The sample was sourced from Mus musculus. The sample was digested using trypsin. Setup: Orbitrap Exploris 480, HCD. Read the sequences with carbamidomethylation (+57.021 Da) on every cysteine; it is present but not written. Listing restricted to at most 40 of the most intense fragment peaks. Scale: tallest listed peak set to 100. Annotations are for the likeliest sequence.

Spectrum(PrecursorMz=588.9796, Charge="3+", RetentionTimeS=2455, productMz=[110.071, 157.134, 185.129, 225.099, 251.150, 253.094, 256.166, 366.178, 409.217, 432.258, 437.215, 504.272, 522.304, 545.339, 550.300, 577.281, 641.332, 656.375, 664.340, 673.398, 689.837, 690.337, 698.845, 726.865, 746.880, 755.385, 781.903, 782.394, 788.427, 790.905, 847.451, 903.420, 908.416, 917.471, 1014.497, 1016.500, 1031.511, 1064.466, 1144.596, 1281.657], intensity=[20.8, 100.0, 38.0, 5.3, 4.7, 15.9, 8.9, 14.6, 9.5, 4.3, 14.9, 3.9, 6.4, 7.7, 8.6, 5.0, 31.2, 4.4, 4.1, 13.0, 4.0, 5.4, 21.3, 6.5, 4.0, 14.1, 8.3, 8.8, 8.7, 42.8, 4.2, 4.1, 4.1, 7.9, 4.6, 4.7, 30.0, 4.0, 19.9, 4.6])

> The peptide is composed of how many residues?
Length: 15 residues.

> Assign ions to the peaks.
432.258 is y3 | 545.339 is y4 | 673.398 is y5 | 788.427 is y6 | 917.471 is y7 | 1031.511 is y8 | 1144.596 is y9 | 1281.657 is y10 | 641.332 is y10²⁺ | 698.845 is y11²⁺ | 755.385 is y12²⁺ | 790.905 is y13²⁺ | 847.451 is y14²⁺ | 185.129 is b2 | 256.166 is b3 | 656.375 is y5-NH3 | 689.837 is y11-H2O²⁺ | 690.337 is y11-NH3²⁺ | 746.880 is y12-NH3²⁺ | 781.903 is y13-H2O²⁺ | 782.394 is y13-NH3²⁺ | 157.134 is a2 | 225.099 is int. DH-CO | 251.150 is int. HL | 253.094 is int. DH | 366.178 is int. IDH | 437.215 is int. AIDH | 110.071 is Imm-H

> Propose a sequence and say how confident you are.
ALAIDHLNEDQLREK
How sure: 0.99

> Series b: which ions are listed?
b2 and b3.

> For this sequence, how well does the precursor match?
Computed m/z 588.9795, giving +0.2 ppm error.